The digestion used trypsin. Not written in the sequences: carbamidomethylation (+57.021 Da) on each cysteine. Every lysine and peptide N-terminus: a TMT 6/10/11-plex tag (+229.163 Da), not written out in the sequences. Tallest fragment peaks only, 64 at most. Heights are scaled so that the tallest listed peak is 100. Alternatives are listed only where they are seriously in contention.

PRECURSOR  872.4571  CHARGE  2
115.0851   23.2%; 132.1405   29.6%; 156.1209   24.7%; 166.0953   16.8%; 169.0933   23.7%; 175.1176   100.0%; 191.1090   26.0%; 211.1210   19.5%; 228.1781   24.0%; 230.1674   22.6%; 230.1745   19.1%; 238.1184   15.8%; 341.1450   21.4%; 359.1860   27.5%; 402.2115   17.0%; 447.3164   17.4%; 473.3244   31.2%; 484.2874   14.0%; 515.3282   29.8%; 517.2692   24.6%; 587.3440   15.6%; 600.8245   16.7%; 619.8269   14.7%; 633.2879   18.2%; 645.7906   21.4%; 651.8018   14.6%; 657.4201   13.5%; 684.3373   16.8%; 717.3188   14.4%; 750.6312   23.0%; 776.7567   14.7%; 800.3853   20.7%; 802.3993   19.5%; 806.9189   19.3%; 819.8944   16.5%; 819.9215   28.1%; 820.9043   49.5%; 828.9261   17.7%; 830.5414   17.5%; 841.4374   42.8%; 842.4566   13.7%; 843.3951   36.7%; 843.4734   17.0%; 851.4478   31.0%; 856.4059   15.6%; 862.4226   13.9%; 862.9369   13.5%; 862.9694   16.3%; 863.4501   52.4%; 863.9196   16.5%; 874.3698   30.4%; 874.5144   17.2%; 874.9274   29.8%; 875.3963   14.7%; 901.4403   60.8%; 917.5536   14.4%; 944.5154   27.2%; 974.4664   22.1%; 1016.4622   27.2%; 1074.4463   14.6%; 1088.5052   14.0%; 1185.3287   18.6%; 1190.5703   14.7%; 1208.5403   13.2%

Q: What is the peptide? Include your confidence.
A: VLTNADTPADAAEAR
Probability: 0.99

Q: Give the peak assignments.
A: 175.1176 is y1; 517.2692 is y5; 800.3853 is y8; 901.4403 is y9; 1016.4622 is y10; 651.8018 is y13^2; 657.4201 is b4; 843.4734 is b6; 944.5154 is b7; 863.4501 is precursor-H2O^2; 230.1674 is intact tag

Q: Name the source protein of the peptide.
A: PEP-utilising enzyme C-terminal domain-containing protein (HaLaN_08095, A0A699YR90, Haematococcus lacustris), residues 33 to 47.

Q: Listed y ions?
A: y1, y5, y8, y9, y10 and y13.

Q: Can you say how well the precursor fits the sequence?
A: The error is -0.3 ppm, given a calculated m/z of 872.4574.

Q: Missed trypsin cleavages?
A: No site was missed.